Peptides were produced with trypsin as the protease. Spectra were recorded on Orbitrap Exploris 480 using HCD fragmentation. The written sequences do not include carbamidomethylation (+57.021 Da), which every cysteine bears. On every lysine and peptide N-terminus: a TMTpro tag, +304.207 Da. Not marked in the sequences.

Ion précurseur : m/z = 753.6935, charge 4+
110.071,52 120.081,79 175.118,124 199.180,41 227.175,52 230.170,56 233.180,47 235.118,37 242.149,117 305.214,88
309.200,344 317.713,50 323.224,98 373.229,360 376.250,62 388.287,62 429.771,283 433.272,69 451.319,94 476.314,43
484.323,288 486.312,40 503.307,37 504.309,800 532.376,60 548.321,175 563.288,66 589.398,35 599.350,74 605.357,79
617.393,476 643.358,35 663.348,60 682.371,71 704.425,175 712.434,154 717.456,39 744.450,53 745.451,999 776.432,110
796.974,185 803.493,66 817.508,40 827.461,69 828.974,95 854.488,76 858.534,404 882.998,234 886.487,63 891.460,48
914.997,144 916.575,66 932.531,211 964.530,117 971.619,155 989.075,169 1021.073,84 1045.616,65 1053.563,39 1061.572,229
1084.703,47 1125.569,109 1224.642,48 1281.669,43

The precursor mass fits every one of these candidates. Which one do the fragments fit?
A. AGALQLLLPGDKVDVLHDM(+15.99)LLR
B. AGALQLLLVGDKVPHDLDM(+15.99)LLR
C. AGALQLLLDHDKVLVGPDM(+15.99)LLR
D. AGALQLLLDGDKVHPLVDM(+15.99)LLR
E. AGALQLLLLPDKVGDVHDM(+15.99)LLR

Candidate B. Counting the matched b and y ions gives 14 for A, 22 for B, 14 for C, 14 for D and 14 for E.

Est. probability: 99%
Labelled peaks:
175.12: y1+
548.32: y4+
663.35: y5+
776.43: y6+
891.46: y7+
1125.57: y9+
563.29: y9++
1224.64: y10+
828.97: y11++
886.49: y12++
915.00: y13++
964.53: y14++
643.36: y14+++
1021.07: y15++
376.25: b1+
433.27: b2+
504.31: b3+
617.39: b4+
745.45: b5+
858.53: b6+
971.62: b7+
1084.70: b8+
484.32: y4-CH4SO+
599.35: y5-CH4SO+
712.43: y6-CH4SO+
827.46: y7-CH4SO+
1061.57: y9-CH4SO+
796.97: y11-CH4SO++
854.49: y12-CH4SO++
883.00: y13-CH4SO++
932.53: y14-CH4SO++
989.08: y15-CH4SO++
476.31: a3+
589.40: a4+
717.46: a5+
199.18: int. LL-CO
227.18: int. LL
235.12: int. PH
242.15: int. LQ
532.38: int. KV
605.36: int. GDK
704.43: int. VGDK
744.45: int. DKVP
110.07: imm. H
305.21: whole tag